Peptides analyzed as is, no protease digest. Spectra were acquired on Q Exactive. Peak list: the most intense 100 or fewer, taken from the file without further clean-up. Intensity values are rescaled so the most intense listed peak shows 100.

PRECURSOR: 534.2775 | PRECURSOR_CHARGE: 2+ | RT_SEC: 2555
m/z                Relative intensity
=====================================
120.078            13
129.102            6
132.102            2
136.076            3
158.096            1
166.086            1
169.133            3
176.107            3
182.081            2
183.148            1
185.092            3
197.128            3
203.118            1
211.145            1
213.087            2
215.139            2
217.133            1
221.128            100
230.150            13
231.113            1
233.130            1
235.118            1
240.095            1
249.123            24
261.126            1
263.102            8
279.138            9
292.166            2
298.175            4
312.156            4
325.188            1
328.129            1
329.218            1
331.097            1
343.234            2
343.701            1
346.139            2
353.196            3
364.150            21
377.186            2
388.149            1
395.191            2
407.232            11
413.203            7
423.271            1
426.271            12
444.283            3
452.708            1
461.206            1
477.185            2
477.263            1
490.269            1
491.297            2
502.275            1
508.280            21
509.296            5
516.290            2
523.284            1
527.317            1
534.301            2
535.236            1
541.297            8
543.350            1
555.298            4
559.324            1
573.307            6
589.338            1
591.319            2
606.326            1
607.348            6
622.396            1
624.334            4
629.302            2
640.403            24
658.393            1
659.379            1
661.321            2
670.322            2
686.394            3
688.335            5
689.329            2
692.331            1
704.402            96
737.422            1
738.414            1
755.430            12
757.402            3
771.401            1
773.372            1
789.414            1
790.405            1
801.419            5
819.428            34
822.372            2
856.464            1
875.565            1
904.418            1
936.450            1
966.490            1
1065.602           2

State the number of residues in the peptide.
It contains 9 residues.

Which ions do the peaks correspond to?
132.102  y1
169.133  int PV-CO
185.092  int DP-CO
197.128  int PV
213.087  int DP
215.139  y2-CH4SO
221.128  a2
230.150  int TK
231.113  b2-H2O
249.123  b2
261.126  y2-H2O
263.102  int FD
279.138  y2
298.175  int PVT
312.156  int DPV
329.218  int VTK
343.234  y3-CH4SO
343.701  y6-H2O++
346.139  b3-H2O
364.150  b3
377.186  int TKM[+15.9949]
407.232  y3
413.203  int DPVT
426.271  int PVTK
444.283  y4-CH4SO
461.206  b4
490.269  y4-H2O
502.275  prec-CH4SO++
508.280  y4
543.350  y5-CH4SO
573.307  int PVTKM[+15.9949]
589.338  y5-H2O
607.348  y5
640.403  y6-CH4SO
661.321  b6
686.394  y6-H2O
704.402  y6
755.430  y7-CH4SO
771.401  b7-H2O
789.414  b7
801.419  y7-H2O
819.428  y7
936.450  b8
966.490  y8

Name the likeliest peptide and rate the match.
TFDPVTKM[+15.9949]L (confidence 99%)

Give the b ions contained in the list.
b2, b3, b4, b6, b7 and b8.

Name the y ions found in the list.
y1, y2, y3, y4, y5, y6, y7 and y8.

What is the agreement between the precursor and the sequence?
m/z (calc) = 534.2757; error = +3.3 ppm.